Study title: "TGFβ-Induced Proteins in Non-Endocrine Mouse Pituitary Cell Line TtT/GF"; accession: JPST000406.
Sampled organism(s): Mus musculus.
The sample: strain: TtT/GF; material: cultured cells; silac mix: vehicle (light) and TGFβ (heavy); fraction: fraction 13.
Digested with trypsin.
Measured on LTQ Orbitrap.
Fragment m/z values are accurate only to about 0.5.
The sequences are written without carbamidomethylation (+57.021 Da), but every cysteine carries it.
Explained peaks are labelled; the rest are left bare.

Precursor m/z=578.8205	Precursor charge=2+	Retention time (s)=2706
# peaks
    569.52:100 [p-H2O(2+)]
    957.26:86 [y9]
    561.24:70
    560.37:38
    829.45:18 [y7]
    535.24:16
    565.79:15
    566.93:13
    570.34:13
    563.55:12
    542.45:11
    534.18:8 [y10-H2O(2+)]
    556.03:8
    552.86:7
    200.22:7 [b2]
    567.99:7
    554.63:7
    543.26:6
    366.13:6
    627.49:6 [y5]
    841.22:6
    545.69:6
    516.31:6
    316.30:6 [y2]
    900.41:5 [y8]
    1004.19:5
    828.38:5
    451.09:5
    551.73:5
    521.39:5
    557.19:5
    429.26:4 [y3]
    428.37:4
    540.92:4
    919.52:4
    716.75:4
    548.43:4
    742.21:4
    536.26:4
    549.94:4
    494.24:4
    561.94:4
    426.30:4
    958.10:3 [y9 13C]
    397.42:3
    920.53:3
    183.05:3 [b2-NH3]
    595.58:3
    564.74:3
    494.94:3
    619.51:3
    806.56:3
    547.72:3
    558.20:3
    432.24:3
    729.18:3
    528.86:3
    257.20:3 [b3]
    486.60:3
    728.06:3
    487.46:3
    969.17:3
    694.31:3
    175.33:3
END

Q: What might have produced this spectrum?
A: AQGASDVVLYK(+6)
Confidence: 99%

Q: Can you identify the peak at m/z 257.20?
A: Peak m/z 257.20 -> b3: the first 3 residues (AQG), charge 1+.